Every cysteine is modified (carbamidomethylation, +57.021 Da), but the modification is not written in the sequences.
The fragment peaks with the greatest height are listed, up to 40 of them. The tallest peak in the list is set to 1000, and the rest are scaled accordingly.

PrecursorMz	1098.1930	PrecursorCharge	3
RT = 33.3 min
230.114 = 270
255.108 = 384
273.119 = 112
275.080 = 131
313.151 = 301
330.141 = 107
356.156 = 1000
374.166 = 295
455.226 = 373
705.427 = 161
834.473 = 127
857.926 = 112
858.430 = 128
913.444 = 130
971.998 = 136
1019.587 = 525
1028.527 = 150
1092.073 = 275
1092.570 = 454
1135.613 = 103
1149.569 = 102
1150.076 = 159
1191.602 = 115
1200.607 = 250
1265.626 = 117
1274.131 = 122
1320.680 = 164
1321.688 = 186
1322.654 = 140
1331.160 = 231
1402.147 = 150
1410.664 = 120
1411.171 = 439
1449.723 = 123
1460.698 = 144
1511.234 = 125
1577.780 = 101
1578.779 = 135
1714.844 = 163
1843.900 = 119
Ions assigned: 705.427 (y6), 834.473 (y7 +E), 1019.587 (y9 +GK), 1320.680 (y11 +WD), 1449.723 (y12 +E), 1577.780 (y13 +Q), 1714.844 (y14 +H), 857.926 (y14++), 1092.073 (y19++), 1149.569 (y20++ +D), 1410.664 (y24++), 273.119 (b2 +[Carbamyl]-TQ), 374.166 (b3 +T), 913.444 (y15-NH3++), 1191.602 (y21-NH3++), 1402.147 (y24-NH3++), 255.108 (b2-H2O), 356.156 (b3-H2O), 455.226 (b4-H2O), 230.114 (int. QT), 275.080 (int. CN), 858.430 (y14++ M+1), 1092.570 (y19++ M+1), 1150.076 (y20++ M+1), 1321.688 (y11 M+1), 1578.779 (y13 M+1)
Candidates, best first: {"[Carbamyl]-TQTVCNFTDGALVQHQEWDGKESTITRK": "fairly high, 90%"}
Modifications: carbamylation on the N-terminus | Formula: C139H218N42O49S | Theoretical neutral mass: 3291.5579 Da | Backbone bonds with an ion: 12 of 27

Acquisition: The origin of the sample is Homo sapiens. Conditions of this sample: material: lung tissue; clinical group: lung squamous cell carcinoma tumor; method: label-free LC-MS/MS, Q Exactive, basic reversed-phase fractionation; fraction: bRPLC fraction 06. Proteolysis was carried out with trypsin. The fragments were produced by HCD.